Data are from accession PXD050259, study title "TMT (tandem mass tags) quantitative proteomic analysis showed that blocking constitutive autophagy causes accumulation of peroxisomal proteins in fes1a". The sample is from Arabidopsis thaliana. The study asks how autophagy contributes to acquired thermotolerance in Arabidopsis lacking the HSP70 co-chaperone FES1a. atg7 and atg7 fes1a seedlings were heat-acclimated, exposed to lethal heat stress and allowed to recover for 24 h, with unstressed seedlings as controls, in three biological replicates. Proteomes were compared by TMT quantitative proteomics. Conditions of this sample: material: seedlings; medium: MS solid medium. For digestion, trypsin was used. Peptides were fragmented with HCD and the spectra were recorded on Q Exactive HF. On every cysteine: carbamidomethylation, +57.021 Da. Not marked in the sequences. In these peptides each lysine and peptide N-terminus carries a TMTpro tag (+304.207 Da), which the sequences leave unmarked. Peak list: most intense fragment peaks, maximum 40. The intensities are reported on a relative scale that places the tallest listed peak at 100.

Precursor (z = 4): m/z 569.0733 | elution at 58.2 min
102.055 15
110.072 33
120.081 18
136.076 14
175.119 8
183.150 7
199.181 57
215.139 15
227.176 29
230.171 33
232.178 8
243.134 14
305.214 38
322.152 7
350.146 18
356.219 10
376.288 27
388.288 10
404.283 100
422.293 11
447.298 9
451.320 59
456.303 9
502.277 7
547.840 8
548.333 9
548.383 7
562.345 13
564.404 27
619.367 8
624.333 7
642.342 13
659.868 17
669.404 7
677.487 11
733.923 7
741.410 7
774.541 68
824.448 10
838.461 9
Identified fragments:
  175.119 y1
  659.868 y9^2
  642.342 b3
  741.410 b4
  624.333 b3-H2O
  824.448 b5-H2O
  102.055 imm. E
  136.076 imm. Y
  305.214 cleaved tag
Sequence: YSSVTLPEVDGDVKR
Confidence in the match: 0.90
Modifications: only the fixed ones
Calculated mass: 2272.2560 Da
Error: +3.6 ppm
Measured neutral mass: 2272.264 Da
Residues the ladder does not order: Y1-S3, T5-L6, P7-K14